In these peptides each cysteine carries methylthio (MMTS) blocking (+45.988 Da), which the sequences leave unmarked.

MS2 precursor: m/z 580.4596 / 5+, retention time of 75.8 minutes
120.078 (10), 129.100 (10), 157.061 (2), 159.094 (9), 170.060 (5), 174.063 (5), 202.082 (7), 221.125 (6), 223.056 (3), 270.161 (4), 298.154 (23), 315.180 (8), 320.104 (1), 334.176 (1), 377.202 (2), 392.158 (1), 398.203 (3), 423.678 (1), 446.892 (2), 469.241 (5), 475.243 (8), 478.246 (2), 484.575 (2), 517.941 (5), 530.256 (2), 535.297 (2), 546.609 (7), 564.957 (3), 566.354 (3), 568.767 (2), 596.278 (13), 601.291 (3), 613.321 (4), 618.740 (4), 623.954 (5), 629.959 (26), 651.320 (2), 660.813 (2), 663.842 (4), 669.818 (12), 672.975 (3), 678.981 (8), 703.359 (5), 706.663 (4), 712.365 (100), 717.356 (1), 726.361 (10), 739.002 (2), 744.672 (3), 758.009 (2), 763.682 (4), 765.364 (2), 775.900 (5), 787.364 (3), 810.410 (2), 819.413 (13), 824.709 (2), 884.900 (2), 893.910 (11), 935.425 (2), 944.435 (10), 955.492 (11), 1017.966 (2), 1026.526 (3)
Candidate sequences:
  SNW(kyn)EAGNTFTCSVLHEGLHNHHTEK 0.90
Molecular formula: C122H180N38O41S2
Precursor error: +0.2 ppm
Share of listed intensity explained: 38%
Backbone bonds with an ion: 13 of 24
Neutral mass: 2897.262 Da
Fragment matches:
ion	m/z
y3	377.202
y5	651.320
y6	765.364
y10^2	601.291
y11^2	669.818
y12^2	726.361
y12^3	484.575
y13^2	775.900
y14^2	819.413
y14^3	546.609
y15^2	893.910
y15^3	596.278
y16^2	944.435
y16^3	629.959
y17^2	1017.966
y17^3	678.981
b2	202.082
b3	392.158
y11-H2O^2	660.813
y12-H2O^2	717.356
y14-H2O^2	810.410
y15-H2O^2	884.900
y16-H2O^2	935.425
immonium F	120.078
immonium W	159.094

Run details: Protein digestion was performed with trypsin. Spectra from LTQ Orbitrap Elite.